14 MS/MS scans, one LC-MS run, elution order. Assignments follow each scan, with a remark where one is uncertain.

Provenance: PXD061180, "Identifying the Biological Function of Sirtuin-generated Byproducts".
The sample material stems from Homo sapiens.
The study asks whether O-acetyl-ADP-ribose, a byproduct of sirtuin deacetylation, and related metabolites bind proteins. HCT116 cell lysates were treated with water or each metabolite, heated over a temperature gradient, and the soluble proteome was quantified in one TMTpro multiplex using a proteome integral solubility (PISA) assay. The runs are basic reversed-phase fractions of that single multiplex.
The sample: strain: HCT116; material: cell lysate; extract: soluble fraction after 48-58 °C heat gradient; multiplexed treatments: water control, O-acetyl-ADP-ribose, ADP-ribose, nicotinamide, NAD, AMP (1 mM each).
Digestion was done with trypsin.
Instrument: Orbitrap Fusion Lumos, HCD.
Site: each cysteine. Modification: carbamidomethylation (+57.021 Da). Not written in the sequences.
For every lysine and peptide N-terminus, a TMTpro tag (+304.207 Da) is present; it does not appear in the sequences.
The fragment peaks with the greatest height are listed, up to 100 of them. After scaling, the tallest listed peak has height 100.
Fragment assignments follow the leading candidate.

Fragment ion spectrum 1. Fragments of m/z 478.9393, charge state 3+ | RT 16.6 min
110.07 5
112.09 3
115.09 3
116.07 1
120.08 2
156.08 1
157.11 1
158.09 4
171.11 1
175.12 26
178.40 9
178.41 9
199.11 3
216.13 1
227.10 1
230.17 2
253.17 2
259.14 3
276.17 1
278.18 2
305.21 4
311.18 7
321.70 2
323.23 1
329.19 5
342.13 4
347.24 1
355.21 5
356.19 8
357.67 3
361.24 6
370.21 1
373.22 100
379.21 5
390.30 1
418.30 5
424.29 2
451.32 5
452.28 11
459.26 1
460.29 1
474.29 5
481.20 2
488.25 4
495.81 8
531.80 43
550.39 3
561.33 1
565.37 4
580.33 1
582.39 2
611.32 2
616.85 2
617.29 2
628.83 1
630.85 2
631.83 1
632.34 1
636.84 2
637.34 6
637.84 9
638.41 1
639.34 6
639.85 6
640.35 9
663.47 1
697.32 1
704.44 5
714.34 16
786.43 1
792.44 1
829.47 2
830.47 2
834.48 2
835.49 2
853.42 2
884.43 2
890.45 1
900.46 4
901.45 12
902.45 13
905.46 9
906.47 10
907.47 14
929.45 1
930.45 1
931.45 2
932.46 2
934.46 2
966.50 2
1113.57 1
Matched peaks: 175.12: y1 +R | 276.17: y2 +T | 373.22: y3 +P | 488.25: y4 +D | 617.29: y5 +E | 714.34: y6 +P | 357.67: y6^2 | 452.28: b1 +F | 565.37: b2 +L | 361.24: b3^2 +R | 474.29: b5^2 +PE | 531.80: b6^2 +D | 580.33: b7^2 +P | 630.85: b8^2 +T | 157.11: y1-18 | 158.09: y1-17 | 259.14: y2-17 | 355.21: y3-18 | 356.19: y3-17 | 697.32: y6-17 | 853.42: y7-17 | 966.50: y8-17 | 704.44: b3-17 | 424.29: a1 | 171.11: internal PT-28 | 199.11: internal PT | 227.10: internal PE | 342.13: internal PED | 112.09: imm R-17 | 120.08: imm F | 305.21: whole tag
Call: FLRPEDPTR 99%
PTMs: only the fixed ones | Molecular formula: C58[13C]7H104N16[15N]2O18 | Monoisotopic mass: 1433.7952 Da | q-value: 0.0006 | From protein: Phosphoribosylformylglycinamidine synthase (PFAS, O15067) | Neutral mass: 1433.796 Da | Residues the ladder does not order: none

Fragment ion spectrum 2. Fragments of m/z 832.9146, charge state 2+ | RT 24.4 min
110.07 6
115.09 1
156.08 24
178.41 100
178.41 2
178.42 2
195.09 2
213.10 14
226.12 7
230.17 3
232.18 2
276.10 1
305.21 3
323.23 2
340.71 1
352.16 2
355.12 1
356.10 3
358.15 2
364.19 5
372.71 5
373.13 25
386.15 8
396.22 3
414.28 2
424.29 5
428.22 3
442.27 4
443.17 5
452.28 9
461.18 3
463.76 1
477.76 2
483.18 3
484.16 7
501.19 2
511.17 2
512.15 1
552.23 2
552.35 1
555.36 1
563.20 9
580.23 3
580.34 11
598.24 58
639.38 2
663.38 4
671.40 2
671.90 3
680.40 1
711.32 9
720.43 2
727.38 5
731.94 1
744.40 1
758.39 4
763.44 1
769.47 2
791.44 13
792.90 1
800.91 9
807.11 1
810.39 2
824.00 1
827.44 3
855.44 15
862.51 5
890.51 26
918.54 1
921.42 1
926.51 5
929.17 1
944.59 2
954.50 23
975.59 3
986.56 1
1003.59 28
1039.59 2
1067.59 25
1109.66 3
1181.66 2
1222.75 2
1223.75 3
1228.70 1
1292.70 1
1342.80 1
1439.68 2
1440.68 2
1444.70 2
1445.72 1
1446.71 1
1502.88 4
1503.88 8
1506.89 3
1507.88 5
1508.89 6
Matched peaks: 156.08: y1 +H | 213.10: y2 +G | 373.13: y3 +C | 501.19: y4 +Q | 598.24: y5 +P | 711.32: y6 +L | 810.39: y7 +V | 452.28: b1 +F | 580.34: b2 +Q | 727.38: b3 +M[Oxidation] | 855.44: b4 +Q | 954.50: b5 +V | 1067.59: b6 +L | 1292.70: b8 +PQ | 195.09: y2-18 | 355.12: y3-18 | 483.18: y4-18 | 484.16: y4-17 | 921.42: y8-17 | 663.38: b3-64 | 791.44: b4-64 | 890.51: b5-64 | 1003.59: b6-64 | 1228.70: b8-64 | 424.29: a1 | 552.35: a2 | 827.44: a4 | 926.51: a5 | 1039.59: a6 | 800.91: p-64^2 | 386.15: internal PQC | 443.17: internal PQCG | 110.07: imm H | 305.21: whole tag
Call: FQM[Oxidation]QVLPQCGH 99%
PTMs: oxidation on M3 | Molecular formula: C66[13C]7H114N18[15N]2O20S2 | Monoisotopic mass: 1663.8135 Da | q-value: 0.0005 | From protein: Protein phosphatase methylesterase 1 (PPME1, Q9Y570) | Neutral mass: 1663.815 Da | Residues the ladder does not order: none

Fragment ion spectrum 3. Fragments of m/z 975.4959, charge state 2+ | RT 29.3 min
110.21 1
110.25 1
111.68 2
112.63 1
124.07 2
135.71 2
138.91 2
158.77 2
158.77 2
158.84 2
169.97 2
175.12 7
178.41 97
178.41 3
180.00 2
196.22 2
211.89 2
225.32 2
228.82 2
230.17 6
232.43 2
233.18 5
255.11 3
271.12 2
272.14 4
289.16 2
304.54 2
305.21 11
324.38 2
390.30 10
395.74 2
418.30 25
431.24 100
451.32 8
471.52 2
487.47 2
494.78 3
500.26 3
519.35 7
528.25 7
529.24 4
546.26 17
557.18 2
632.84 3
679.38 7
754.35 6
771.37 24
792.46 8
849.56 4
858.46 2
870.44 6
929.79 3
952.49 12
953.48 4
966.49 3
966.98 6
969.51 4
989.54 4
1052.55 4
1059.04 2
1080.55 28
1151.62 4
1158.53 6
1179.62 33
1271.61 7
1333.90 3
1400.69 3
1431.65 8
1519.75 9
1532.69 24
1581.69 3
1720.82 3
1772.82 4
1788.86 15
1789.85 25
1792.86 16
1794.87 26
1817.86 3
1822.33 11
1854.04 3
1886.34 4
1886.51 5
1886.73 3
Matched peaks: 175.12: y1 +R | 289.16: y2 +N | 431.24: y4 +AA | 546.26: y5 +N[Deamidated] | 771.37: y7 +PQ | 870.44: y8 +V | 1158.53: y10 +CQ | 1271.61: y11 +L | 1431.65: y12 +C | 1532.69: y13 +T | 418.30: b1 +I | 519.35: b2 +T | 679.38: b3 +C | 792.46: b4 +L | 952.49: b5 +C | 1080.55: b6 +Q | 1179.62: b7 +V | 1519.75: b10 +PQN[Deamidated] | 272.14: y2-17 | 529.24: y5-17 | 754.35: y7-17 | 390.30: a1 | 1052.55: a6 | 1151.62: a7 | 966.49: p-18^2 | 966.98: p-17^2 | 305.21: whole tag
Call: ITCLCQVPQN[Deamidated]AANR 99%
PTMs: deamidation on N10 | Molecular formula: C74[13C]7H137N23[15N]2O26S2 | Monoisotopic mass: 1948.9784 Da | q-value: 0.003 | From protein: Alanine--tRNA ligase, cytoplasmic (AARS1, P49588) | Neutral mass: 1948.977 Da | Residues the ladder does not order: P8-Q9

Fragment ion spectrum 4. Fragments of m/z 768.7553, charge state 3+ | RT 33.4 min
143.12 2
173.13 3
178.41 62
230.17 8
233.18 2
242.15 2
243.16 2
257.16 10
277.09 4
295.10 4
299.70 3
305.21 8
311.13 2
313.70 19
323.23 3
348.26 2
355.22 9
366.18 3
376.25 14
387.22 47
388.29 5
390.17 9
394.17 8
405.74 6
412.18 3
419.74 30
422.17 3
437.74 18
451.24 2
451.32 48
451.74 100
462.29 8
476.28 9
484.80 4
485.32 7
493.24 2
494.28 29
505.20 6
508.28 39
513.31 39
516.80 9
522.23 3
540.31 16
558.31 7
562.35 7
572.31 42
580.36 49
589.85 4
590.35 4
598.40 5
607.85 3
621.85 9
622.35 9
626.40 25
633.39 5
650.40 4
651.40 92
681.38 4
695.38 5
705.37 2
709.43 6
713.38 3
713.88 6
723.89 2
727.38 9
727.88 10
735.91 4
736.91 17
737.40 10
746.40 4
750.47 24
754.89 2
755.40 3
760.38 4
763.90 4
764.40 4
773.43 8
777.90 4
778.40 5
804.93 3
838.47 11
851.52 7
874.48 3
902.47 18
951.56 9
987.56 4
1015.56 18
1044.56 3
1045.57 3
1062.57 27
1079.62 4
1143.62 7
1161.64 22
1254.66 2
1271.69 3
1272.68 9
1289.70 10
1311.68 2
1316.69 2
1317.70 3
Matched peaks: 451.32: y1 +K | 580.36: y2 +E | 651.40: y3 +A | 750.47: y4 +V | 851.52: y5 +T | 1062.57: y8 +N[Ammonia-loss]GG | 1161.64: y9 +V | 1289.70: y10 +Q | 376.25: b1 +A | 513.31: b2 +H | 257.16: b2^2 | 626.40: b3 +L | 313.70: b3^2 | 773.43: b4 +M[Oxidation] | 387.22: b4^2 | 902.47: b5 +E | 451.74: b5^2 | 1015.56: b6 +I | 508.28: b6^2 | 1143.62: b7 +Q | 572.31: b7^2 | 621.85: b8^2 +V | 727.38: b11^2 +N[Ammonia-loss]GG | 777.90: b12^2 +T | 562.35: y2-18 | 633.39: y3-18 | 1044.56: y8-18 | 1271.69: y10-18 | 1272.68: y10-17 | 709.43: b4-64 | 838.47: b5-64 | 951.56: b6-64 | 1079.62: b7-64 | 348.26: a1 | 485.32: a2 | 598.40: a3 | 874.48: a5 | 987.56: a6 | 242.15: internal IQ | 277.09: internal M[Oxidation]E | 311.13: internal VN[Ammonia-loss]GG | 390.17: internal LM[Oxidation]E | 305.21: whole tag | 622.35: b8^2 13C | 727.88: b11^2 13C | 778.40: b12^2 13C | 1045.57: y8-18 13C
Call: AHLM[Oxidation]EIQVN[Ammonia-loss]GGTVAEK 70% / other 30%
Neutral mass: 2303.244 Da

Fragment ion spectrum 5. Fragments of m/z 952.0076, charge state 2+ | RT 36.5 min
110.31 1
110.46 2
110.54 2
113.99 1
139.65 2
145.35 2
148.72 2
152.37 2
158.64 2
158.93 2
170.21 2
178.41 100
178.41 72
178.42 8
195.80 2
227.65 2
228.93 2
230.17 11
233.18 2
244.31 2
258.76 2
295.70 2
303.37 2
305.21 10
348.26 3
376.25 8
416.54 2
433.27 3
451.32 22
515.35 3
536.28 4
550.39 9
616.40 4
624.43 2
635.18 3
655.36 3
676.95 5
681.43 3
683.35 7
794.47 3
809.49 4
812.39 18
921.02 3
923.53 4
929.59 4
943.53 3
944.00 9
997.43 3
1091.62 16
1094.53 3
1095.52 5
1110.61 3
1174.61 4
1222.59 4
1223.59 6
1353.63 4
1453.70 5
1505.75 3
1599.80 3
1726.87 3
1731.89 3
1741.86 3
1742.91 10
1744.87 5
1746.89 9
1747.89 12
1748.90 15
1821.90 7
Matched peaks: 451.32: y1 +K | 550.39: y2 +V | 681.43: y3 +M | 809.49: y4 +Q | 923.53: y5 +N | 1091.62: y7 +PA | 376.25: b1 +A | 536.28: b2 +C | 683.35: b3 +F | 812.39: b4 +E | 1094.53: b7 +PAN | 1222.59: b8 +Q | 1353.63: b9 +M | 348.26: a1 | 655.36: a3 | 305.21: whole tag | 1223.59: b8 13C
Call: ACFEPANQMVK 99%
PTMs: only the fixed ones | Molecular formula: C71[13C]14H137N17[15N]4O23S2 | Monoisotopic mass: 1901.9989 Da | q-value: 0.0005 | Neutral mass: 1902.001 Da | Residues the ladder does not order: P5-A6

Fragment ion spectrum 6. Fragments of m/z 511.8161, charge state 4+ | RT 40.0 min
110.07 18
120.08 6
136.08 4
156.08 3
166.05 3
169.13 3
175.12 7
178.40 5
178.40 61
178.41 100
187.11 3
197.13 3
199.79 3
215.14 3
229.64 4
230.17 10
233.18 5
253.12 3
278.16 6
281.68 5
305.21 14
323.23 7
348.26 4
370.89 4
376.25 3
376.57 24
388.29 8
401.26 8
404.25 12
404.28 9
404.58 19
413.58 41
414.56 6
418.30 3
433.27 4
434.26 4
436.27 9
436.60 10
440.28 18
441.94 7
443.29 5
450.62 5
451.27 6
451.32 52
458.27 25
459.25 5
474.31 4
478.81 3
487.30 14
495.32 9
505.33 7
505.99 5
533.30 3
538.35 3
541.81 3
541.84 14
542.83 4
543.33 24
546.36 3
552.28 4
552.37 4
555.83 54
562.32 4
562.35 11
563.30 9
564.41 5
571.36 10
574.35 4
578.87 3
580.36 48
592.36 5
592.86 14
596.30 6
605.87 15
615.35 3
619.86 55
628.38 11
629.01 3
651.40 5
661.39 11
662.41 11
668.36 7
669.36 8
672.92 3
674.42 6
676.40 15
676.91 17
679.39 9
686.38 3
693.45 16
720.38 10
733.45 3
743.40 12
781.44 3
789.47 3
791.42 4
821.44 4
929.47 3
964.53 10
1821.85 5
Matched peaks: 451.32: y1 +K | 580.36: y2 +E | 693.45: y3 +L | 434.26: b1 +E | 563.30: b2 +E | 789.47: b4 +LL | 487.30: b5^2 +R[Dimethyl] | 555.83: b6^2 +H | 370.89: b6^3 | 619.86: b7^2 +Q | 413.58: b7^3 | 676.40: b8^2 +L | 451.27: b8^3 | 562.35: y2-18 | 281.68: y2-18^2 | 110.07: imm H | 305.21: whole tag | 676.91: b8^2 13C
Call: EELLR[Dimethyl]HQLLEK 90%
PTMs: dimethylation on R5 | Molecular formula: C80[13C]14H160N20[15N]4O25 | Monoisotopic mass: 2043.2338 Da | From protein: B-cell CLL/lymphoma 9-like protein (BCL9L, Q86UU0) | Neutral mass: 2043.235 Da | Residues the ladder does not order: none

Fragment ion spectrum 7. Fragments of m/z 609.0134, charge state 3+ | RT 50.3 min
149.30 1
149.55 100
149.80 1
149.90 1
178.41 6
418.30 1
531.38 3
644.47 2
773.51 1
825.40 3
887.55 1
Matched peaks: 825.40: y7 | 418.30: b1 +L | 531.38: b2 +L | 644.47: b3 +L | 773.51: b4 +E | 887.55: b5 +N
Call: LLLENLGNENVHR 90%
PTMs: only the fixed ones | Molecular formula: C73[13C]7H134N22[15N]2O24 | Monoisotopic mass: 1824.0178 Da | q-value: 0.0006 | From protein: Importin subunit beta-1 (KPNB1, Q14974) | Neutral mass: 1824.018 Da | Residues the ladder does not order: G7-R13

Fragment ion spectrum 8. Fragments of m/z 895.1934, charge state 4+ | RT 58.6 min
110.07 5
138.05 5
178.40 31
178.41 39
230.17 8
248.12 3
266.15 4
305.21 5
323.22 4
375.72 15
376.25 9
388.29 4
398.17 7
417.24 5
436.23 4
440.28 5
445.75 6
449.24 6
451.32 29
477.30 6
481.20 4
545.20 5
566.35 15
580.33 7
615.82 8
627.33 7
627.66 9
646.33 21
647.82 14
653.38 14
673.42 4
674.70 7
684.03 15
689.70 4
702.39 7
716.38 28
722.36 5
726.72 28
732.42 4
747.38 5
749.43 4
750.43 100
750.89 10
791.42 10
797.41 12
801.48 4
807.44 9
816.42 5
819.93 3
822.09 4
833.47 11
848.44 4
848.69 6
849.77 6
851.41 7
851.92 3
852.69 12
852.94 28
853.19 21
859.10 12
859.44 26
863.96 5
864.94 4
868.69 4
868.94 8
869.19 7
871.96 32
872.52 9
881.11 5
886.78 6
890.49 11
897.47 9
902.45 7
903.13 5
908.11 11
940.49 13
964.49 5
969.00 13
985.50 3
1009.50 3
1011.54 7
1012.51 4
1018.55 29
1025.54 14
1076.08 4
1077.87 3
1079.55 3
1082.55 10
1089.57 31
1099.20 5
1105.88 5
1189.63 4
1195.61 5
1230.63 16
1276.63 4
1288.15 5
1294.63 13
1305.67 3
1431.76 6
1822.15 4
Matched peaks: no ion series assigned
Call: no peptide assigned
Neutral mass: 3576.744 Da

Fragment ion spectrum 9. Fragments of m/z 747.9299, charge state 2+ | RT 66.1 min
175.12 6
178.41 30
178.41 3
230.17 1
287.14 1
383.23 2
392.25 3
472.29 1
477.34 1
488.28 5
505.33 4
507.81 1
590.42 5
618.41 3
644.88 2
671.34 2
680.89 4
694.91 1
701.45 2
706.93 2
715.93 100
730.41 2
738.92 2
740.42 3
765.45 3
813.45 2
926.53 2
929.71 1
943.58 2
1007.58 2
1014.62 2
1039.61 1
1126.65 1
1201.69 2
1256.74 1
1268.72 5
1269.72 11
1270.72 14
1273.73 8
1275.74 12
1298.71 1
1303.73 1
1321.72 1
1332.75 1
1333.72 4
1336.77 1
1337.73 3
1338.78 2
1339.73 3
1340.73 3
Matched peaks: 175.12: y1 +R | 488.28: y4 +ALE | 730.41: y6 +LE | 392.25: b1 +S | 505.33: b2 +I | 618.41: b3 +I | 765.45: b4 +M[Oxidation] | 1007.58: b6 +LE | 287.14: y2-17 | 813.45: y7-64 | 926.53: y8-64 | 1039.61: y9-64 | 701.45: b4-64 | 943.58: b6-64 | 1014.62: b7-64 | 1256.74: b9-64 | 477.34: a2 | 590.42: a3 | 715.93: p-64^2 | 738.92: p-18^2
Call: SIIM[Oxidation]LEALER 85% / other 15%
PTMs: oxidation on M4 | Molecular formula: C59[13C]7H116N14[15N]2O20S | Monoisotopic mass: 1493.8448 Da | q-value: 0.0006 | Neutral mass: 1493.845 Da | Residues the ladder does not order: L5-E6, A7-E9

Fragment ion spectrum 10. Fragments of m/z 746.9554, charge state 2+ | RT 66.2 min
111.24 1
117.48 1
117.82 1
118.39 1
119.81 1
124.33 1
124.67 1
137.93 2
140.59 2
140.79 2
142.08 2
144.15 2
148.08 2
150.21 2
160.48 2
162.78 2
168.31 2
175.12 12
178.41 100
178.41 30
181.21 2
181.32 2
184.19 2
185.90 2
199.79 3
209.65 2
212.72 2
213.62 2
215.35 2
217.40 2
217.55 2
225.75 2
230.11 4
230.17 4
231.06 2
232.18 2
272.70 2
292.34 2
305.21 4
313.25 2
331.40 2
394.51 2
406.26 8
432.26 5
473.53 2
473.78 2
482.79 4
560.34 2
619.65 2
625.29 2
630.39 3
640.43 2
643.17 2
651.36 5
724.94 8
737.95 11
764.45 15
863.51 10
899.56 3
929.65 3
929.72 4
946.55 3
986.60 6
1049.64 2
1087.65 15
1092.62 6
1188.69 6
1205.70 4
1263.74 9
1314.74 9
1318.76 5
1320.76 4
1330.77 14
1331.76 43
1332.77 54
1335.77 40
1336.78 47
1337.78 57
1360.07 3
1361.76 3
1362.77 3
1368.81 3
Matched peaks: 175.12: y1 +R | 630.39: y5 | 899.56: y8 +GLV | 986.60: y9 +S | 1087.65: y10 +T | 406.26: b1 +T | 651.36: b4 +TSG | 764.45: b5 +L | 863.51: b6 +V | 1092.62: b8 +TQ | 1205.70: b9 +L | 946.55: b7-18 | 737.95: p-18^2 | 305.21: whole tag
Call: TTSGLVTQLLR 99%
PTMs: only the fixed ones | Molecular formula: C59[13C]7H118N16[15N]2O20 | Monoisotopic mass: 1491.8945 Da | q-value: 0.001 | From protein: 26S proteasome non-ATPase regulatory subunit 5 (PSMD5, Q16401) | Neutral mass: 1491.896 Da | Residues the ladder does not order: T7-Q8

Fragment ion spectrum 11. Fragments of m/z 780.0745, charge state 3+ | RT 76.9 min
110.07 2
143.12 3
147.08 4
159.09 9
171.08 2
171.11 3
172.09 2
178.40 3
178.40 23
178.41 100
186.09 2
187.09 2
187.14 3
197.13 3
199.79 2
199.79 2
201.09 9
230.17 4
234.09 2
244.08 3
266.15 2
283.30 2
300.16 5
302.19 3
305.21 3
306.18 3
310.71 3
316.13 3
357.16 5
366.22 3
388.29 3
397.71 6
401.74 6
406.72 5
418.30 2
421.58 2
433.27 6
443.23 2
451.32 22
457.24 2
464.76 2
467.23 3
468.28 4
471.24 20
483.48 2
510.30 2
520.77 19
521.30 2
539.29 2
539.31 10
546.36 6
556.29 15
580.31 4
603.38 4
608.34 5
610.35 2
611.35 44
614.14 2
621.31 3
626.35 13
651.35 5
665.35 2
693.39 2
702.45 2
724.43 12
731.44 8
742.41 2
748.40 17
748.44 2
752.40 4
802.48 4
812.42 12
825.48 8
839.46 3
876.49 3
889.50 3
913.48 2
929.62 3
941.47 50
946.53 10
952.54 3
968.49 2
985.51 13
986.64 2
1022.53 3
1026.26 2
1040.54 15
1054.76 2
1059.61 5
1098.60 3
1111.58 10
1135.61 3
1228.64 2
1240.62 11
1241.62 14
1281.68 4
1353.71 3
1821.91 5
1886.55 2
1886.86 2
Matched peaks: 451.32: y1 +K | 611.35: y2 +C | 306.18: y2^2 | 724.43: y3 +L | 825.48: y4 +T | 985.51: y5 +C | 1098.60: y6 +I | 468.28: b1 +Y | 539.31: b2 +A | 626.35: b3 +S | 812.42: b4 +W | 941.47: b5 +E | 1040.54: b6 +V | 1111.58: b7 +A | 1240.62: b8 +E | 1353.71: b9 +I | 968.49: y5-17 | 521.30: b2-18 | 608.34: b3-18 | 1022.53: b6-18 | 913.48: a5 | 300.16: internal EVA | 159.09: imm W | 305.21: whole tag | 1241.62: b8 13C
Call: YASWEVAEICTLCK 99%
PTMs: only the fixed ones | Molecular formula: C92[13C]14H166N20[15N]4O30S2 | Monoisotopic mass: 2337.1994 Da | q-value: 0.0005 | From protein: Aflatoxin B1 aldehyde reductase member 2 (AKR7A2, O43488) | Neutral mass: 2337.202 Da | Residues the ladder does not order: none

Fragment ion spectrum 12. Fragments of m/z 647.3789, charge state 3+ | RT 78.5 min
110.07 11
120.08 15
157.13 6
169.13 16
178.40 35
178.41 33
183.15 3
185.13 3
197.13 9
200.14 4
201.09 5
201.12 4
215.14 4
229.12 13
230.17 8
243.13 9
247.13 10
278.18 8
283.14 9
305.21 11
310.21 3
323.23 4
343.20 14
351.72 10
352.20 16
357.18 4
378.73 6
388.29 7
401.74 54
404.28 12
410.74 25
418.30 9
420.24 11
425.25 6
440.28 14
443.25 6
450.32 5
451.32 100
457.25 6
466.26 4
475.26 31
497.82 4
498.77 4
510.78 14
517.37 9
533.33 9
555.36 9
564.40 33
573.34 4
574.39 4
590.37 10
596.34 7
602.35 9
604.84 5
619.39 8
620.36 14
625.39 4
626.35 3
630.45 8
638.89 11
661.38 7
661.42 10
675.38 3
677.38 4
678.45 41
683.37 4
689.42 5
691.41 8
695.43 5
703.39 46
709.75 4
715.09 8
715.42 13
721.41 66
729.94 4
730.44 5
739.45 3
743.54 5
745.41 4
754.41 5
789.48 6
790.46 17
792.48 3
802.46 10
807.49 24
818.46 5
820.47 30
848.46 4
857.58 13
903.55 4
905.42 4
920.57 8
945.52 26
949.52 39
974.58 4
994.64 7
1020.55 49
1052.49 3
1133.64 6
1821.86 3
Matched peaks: 451.32: y1 +K | 564.40: y2 +L | 678.45: y3 +N | 807.49: y4 +Q[Deamidated] | 920.57: y5 +L | 420.24: b1 +D | 533.33: b2 +L | 620.36: b3 +S | 721.41: b4 +T | 820.47: b5 +V | 949.52: b6 +E | 1020.55: b7 +A | 1133.64: b8 +L | 661.42: y3-17 | 789.48: y4-18 | 790.46: y4-17 | 903.55: y5-17 | 974.58: y6-17 | 602.35: b3-18 | 703.39: b4-18 | 802.46: b5-18 | 792.48: a5 | 157.13: internal AL-28 | 185.13: internal AL | 201.09: internal EA | 201.12: internal LS | 215.14: internal LQ[Deamidated]-28 | 229.12: internal VE | 243.13: internal LQ[Deamidated] | 357.18: internal LQ[Deamidated]N | 305.21: whole tag
Call: DLSTVEALQ[Deamidated]NLK 98%
PTMs: deamidation on Q9 | Molecular formula: C73[13C]14H148N16[15N]4O28 | Monoisotopic mass: 1939.1123 Da | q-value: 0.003 | From protein: Acidic leucine-rich nuclear phosphoprotein 32 family member E (ANP32E, Q9BTT0) | Neutral mass: 1939.115 Da | Residues the ladder does not order: none

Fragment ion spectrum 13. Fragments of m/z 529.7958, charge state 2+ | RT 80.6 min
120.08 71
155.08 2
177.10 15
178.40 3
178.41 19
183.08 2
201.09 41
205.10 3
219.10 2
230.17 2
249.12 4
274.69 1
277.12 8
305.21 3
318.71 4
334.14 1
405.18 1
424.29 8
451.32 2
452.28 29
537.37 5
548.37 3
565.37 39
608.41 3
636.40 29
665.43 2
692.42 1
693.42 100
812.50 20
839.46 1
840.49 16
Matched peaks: 219.10: y2 +EA | 452.28: b1 +F | 565.37: b2 +L | 636.40: b3 +A | 693.42: b4 +G | 840.49: b5 +F | 201.09: y2-18 | 405.18: y4-18 | 424.29: a1 | 537.37: a2 | 608.41: a3 | 665.43: a4 | 812.50: a5 | 177.10: internal GF-28 | 205.10: internal GF | 249.12: internal FE-28 | 277.12: internal FE | 334.14: internal GFE | 120.08: imm F | 305.21: whole tag
Call: FLAGFEA 95%
PTMs: only the fixed ones | Molecular formula: C45[13C]7H76N8[15N]2O13 | Monoisotopic mass: 1057.5769 Da | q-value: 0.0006 | From protein: ATP synthase F(1) complex subunit alpha, mitochondrial (ATP5F1A, P25705) | Neutral mass: 1057.577 Da | Residues the ladder does not order: E6-A7

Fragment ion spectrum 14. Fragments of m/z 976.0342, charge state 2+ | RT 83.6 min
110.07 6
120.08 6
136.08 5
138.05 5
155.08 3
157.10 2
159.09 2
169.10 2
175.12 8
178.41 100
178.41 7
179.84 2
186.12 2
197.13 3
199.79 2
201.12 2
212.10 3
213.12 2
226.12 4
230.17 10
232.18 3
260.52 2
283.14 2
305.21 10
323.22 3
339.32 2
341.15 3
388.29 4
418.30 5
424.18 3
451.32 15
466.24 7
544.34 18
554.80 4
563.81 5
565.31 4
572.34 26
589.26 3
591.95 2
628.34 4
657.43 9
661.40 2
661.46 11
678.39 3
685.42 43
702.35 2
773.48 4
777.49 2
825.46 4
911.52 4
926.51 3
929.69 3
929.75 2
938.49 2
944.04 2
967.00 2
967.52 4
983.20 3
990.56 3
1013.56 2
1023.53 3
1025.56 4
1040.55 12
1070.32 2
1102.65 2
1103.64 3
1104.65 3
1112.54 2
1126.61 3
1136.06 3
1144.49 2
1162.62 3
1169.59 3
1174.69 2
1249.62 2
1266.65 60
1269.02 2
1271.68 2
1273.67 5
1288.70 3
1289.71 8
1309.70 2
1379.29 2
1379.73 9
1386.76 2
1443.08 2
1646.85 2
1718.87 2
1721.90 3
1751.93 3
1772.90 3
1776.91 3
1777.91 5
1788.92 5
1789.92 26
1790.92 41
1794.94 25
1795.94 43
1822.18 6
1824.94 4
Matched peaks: 175.12: y1 +R | 466.24: y4 +GYA | 565.31: y5 +V | 678.39: y6 +I | 825.46: y7 +F | 926.51: y8 +T | 1040.55: y9 +N | 1169.59: y10 +E | 1266.65: y11 +P | 1379.73: y12 +L | 572.34: b3 +D[Dehydrated]GL | 685.42: b4 +L | 911.52: b6 +PE | 1025.56: b7 +N | 1126.61: b8 +T | 1273.67: b9 +F | 1386.76: b10 +I | 1023.53: y9-17 | 1249.62: y11-17 | 544.34: a3 | 657.43: a4 | 967.52: p-17^2 | 341.15: internal PEN | 589.26: internal PENTF | 702.35: internal PENTFI | 120.08: imm F | 136.08: imm Y | 305.21: whole tag
Call: D[Dehydrated]GLLPENTFIVGYAR 85% / other 15%
PTMs: dehydration on D1 | Molecular formula: C84[13C]7H140N20[15N]2O25 | Monoisotopic mass: 1950.0536 Da | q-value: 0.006 | From protein: Glucose-6-phosphate 1-dehydrogenase (G6PD, P11413) | Neutral mass: 1950.054 Da | Residues the ladder does not order: D1-L3, G12-A14